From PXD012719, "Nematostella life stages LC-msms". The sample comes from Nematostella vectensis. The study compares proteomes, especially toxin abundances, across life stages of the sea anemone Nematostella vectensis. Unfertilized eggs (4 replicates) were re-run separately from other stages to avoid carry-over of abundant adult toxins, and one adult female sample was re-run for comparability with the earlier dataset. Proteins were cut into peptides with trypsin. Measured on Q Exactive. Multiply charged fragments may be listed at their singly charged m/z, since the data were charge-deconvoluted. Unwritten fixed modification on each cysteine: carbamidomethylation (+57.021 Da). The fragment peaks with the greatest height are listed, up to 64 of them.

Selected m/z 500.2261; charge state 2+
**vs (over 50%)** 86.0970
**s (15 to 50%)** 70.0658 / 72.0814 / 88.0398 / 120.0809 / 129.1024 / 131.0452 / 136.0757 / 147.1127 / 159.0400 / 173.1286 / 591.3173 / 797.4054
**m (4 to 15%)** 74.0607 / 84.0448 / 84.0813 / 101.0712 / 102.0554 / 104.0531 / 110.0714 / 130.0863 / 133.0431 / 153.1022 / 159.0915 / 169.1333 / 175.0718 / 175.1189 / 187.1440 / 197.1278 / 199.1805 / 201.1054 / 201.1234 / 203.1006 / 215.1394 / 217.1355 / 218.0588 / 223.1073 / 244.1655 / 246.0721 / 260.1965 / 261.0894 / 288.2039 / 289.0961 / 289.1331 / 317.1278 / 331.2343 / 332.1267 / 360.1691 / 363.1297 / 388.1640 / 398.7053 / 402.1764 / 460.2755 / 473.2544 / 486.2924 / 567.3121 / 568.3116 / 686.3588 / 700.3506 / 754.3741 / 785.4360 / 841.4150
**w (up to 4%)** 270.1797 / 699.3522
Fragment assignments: y1 +K 147.1127; y2 +L 260.1965; y3 +A 331.2343; y4 +E 460.2755; y5 +M 591.3173; y6 +Y 754.3741; y7 +S 841.4150; b1 +[+43.0058]-D 159.0400; b2 +S 246.0721; y1-18 129.1024; y1-17 130.0863; a1 131.0452; MEA internal 332.1267; Imm-E-18 84.0448; Imm-K-17 84.0813; Imm-L/I 86.0970; Imm-D 88.0398; Imm-E 102.0554; Imm-M 104.0531; Imm-Y 136.0757
Ranking:
* [+43.0058]-DSYMEALK (85%)
Modifications: carbamylation on the N-terminus
Molecular formula: C42H66N10O16S
Monoisotopic mass: 998.4379 Da
Explained intensity: 48%
Cleavages seen: 7 of 7
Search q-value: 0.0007
Species: Nematostella vectensis